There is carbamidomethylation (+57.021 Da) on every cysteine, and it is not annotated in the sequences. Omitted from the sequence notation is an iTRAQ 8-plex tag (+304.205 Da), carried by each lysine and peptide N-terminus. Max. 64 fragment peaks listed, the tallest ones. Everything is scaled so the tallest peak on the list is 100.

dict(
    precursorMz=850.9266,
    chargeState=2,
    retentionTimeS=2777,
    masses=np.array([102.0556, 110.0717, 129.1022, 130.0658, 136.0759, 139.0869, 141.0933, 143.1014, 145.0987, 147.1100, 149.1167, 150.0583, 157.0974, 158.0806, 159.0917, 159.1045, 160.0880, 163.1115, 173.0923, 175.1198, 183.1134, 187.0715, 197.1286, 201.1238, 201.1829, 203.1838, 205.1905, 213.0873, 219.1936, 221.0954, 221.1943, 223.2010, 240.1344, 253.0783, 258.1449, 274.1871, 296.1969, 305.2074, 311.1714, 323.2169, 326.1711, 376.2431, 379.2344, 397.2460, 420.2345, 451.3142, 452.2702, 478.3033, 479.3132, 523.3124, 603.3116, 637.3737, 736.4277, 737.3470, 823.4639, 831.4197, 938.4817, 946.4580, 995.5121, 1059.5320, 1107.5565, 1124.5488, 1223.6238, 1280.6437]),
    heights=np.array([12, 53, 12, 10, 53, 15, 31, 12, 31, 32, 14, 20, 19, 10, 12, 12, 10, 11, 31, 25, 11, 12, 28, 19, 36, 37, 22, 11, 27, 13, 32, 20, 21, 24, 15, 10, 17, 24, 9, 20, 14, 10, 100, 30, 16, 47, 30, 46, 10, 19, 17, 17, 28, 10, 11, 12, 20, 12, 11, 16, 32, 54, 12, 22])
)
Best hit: FAGGVSDGEVGVTAM
How sure: 99%
Competing matches: -
Modifications: only the fixed ones
Elemental formula: C66[13C]7H117N18[15N]O25S
Theoretical neutral mass: 1699.8394 Da
Share of listed intensity explained: 16%
Cleavages seen: 10 of 14
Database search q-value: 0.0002
Species: Penaeus vannamei
Neutral mass: 1699.839 Da
Residues the ladder does not order: F1-A2, G3-V5, V12-T13
Identified fragments: 102.0556 is imm E, 150.0583 is y1+, 221.0954 is y2+, 523.3124 is b2+, 736.4277 is b5+, 823.4639 is b6+, 938.4817 is b7+, 995.5121 is b8+, 1124.5488 is b9+, 1223.6238 is b10+, 1280.6437 is b11+

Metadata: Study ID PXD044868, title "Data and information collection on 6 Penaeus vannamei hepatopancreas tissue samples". The material is from Penaeus vannamei. Sample details: material: hepatopancreas; treatment: white spot syndrome virus infection; time: 12 h post infection. The protein sample was treated with trypsin for digestion. Analysis was carried out on Q Exactive HF.